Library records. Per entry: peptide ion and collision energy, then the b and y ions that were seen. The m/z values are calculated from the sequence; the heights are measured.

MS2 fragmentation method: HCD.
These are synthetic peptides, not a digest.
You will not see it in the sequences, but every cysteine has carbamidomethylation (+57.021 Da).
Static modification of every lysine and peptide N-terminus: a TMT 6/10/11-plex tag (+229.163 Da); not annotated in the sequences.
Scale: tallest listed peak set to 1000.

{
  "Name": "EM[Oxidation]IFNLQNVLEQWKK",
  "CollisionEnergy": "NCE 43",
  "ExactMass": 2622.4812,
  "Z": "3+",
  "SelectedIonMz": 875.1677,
  "m_z": [359.21, 367.27, 376.28, 460.31, 506.25, 524.34, 588.86, 619.33, 645.40, 694.94, 733.53, 751.96, 766.40, 815.99, 872.53, 880.44, 919.61, 929.55, 993.53, 1047.67, 1121.59, 1176.71, 1289.80, 1388.87],
  "I": [873, 96, 1000, 149, 372, 298, 160, 532, 160, 74, 426, 85, 223, 43, 74, 468, 309, 372, 170, 202, 43, 223, 202, 53],
  "assignment": ["b1", "y2^2+", "y1", "y3^2+", "b2", "y4^2+", "y5^2+", "b3", "y6^2+", "y7^2+", "y2", "y8^2+", "b4", "y9^2+", "y10^2+", "b5", "y3", "y11^2+", "b6", "y4", "b7", "y5", "y6", "y7"]
}

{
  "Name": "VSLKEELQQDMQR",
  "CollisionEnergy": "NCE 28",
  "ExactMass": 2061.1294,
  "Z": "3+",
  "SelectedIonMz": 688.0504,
  "m_z": [175.12, 303.18, 329.24, 416.27, 434.22, 443.81, 508.33, 529.35, 549.24, 572.85, 629.39, 677.30, 693.42, 757.45, 767.40, 805.36, 814.97, 823.94, 867.46, 880.49, 918.45, 944.52, 1015.66, 1047.49, 1144.70, 1176.53],
  "I": [360, 40, 300, 90, 620, 90, 200, 50, 50, 410, 240, 70, 270, 110, 80, 90, 1000, 80, 380, 130, 220, 260, 20, 90, 40, 110],
  "assignment": ["y1", "y2", "b1", "b2", "y3", "b4^2+", "b5^2+", "b3", "y4", "b6^2+", "b7^2+", "y5", "b8^2+", "b9^2+", "y10^2+", "y6", "b10^2+", "y11^2+", "y12^2+", "b11^2+", "y7", "b12^2+", "b5", "y8", "b6", "y9"]
}

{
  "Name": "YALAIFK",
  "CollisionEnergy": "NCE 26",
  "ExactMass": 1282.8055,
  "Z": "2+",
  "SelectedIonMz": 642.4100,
  "m_z": [376.28, 393.23, 464.27, 523.34, 577.35, 636.43, 648.39, 707.47, 761.48, 820.55, 891.59, 908.54],
  "I": [480, 780, 660, 880, 990, 760, 810, 1000, 770, 670, 810, 330],
  "assignment": ["y1", "b1", "b2", "y2", "b3", "y3", "b4", "y4", "b5", "y5", "y6", "b6"]
}